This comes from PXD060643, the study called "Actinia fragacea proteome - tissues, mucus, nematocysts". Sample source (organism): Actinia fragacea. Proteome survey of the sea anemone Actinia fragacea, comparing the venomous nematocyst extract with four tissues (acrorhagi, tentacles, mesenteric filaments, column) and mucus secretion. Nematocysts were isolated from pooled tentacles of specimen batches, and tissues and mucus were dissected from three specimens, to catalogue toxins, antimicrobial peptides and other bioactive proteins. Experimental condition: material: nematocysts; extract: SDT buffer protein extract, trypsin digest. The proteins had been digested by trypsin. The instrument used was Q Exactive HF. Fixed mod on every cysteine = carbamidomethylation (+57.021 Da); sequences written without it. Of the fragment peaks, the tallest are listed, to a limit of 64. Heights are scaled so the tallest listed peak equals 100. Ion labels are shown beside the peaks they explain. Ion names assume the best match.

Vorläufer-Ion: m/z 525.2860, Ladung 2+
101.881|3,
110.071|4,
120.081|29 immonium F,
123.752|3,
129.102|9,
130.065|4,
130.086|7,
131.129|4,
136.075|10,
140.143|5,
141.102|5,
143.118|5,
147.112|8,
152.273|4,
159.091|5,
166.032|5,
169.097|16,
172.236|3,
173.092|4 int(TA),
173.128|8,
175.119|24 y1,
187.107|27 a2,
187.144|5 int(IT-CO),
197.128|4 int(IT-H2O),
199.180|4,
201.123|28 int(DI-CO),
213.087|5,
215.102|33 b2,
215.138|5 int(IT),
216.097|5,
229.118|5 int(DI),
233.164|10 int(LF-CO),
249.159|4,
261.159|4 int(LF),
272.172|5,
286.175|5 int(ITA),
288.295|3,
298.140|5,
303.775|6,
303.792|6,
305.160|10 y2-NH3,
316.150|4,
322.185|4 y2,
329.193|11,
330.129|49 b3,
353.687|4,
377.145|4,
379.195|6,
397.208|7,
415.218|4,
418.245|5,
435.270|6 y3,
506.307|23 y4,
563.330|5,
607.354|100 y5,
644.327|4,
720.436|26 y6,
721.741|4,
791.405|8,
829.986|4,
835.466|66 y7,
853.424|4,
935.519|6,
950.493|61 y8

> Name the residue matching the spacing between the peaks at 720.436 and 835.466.
The gap equals 115.030 and corresponds to aspartate (D), which has a residue mass of 115.027.

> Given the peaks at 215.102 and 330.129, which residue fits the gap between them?
The distance between the peaks is 115.027, which fits the residue mass of aspartate (D), 115.027.

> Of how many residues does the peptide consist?
The peptide is 9 residues long.

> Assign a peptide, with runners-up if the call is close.
VDDITALFR, 99%

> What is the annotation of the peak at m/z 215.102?
Peak m/z 215.102 -> b2: the first 2 residues (VD), charge 1+.

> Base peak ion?
m/z 607.354: y5, the last 5 residues (TALFR), charge 1+.

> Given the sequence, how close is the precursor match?
m/z calculated: 525.2849. Resulting error: +2.0 ppm.

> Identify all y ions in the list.
y1, y2, y3, y4, y5, y6, y7 and y8.